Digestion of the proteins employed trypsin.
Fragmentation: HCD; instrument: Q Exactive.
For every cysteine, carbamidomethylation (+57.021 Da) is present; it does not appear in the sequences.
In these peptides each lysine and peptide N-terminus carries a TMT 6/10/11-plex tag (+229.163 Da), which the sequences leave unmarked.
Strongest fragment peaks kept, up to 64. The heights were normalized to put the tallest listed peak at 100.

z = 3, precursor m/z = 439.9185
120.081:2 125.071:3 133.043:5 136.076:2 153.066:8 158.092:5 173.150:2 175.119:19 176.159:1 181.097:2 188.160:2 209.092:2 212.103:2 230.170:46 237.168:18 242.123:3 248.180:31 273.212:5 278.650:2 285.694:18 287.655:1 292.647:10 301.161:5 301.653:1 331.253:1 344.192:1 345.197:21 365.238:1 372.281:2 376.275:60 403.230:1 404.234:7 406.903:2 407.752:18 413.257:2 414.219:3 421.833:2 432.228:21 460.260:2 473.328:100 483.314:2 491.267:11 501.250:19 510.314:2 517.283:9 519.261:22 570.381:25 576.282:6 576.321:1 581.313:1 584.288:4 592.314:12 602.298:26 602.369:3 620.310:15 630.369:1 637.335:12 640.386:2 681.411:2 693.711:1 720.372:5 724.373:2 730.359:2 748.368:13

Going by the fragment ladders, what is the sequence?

Precursor: m/z 439.9185; charge: 3+; neutral mass: 1316.734 Da.

y ladder as read from the C-terminus, with water plus a proton (19.018) as the base:
y1 376.275: +357.257 = K(+229.16)
y2 473.328: +97.053 = P
y3 570.381: +97.053 = P
Remainder from the last y ion to MH+: 747.36 = a gap of unknown composition

For the b series, read from the N-terminus and start from a proton (1.007):
b1 345.197: +344.190 = D with the terminal +229.16
b2 432.228: +87.031 = S
b3 519.261: +87.033 = S
b4 620.310: +101.049 = T
b5 748.368: +128.058 = Q
Final b -> MH+ less water: 551.36 = a gap of unknown composition

The peptide assignment is DSSTQPPK, for which the calculated mass is 1316.734 Da.

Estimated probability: 99%
Assigned peaks: 230.170 cleaved tag, 237.168 y2^2, 285.694 y3^2, 345.197 b1, 376.275 y1, 404.234 a2, 414.219 b2-18, 432.228 b2, 473.328 y2, 491.267 a3, 501.250 b3-18, 519.261 b3, 570.381 y3, 592.314 a4, 602.298 b4-18, 620.310 b4, 681.411 y4-17, 720.372 a5, 730.359 b5-18, 748.368 b5